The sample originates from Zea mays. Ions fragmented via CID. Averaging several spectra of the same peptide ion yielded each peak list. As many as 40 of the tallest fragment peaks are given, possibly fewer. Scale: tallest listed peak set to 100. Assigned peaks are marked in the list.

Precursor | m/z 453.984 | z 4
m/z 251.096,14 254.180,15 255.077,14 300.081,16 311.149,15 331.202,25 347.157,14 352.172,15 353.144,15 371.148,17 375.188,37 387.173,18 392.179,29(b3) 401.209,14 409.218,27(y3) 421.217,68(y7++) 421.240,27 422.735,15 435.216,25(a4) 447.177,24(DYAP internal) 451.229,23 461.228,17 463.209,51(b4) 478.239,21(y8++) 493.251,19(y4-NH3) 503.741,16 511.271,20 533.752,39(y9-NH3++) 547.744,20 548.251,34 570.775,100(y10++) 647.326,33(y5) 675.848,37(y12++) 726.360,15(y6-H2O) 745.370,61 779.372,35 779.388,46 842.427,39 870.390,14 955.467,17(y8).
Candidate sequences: {"IDYAPLGQNPPHTHPR": "fairly confident, 90%"}
Modified residues: none; Chemical formula: C81H121N25O23; Monoisotopic mass: 1811.9067 Da; Bonds covered: 7 of 15; Stretches of unproven order: I1-Y3, P5-L6, G7-Q8, H12-T13, H14-R16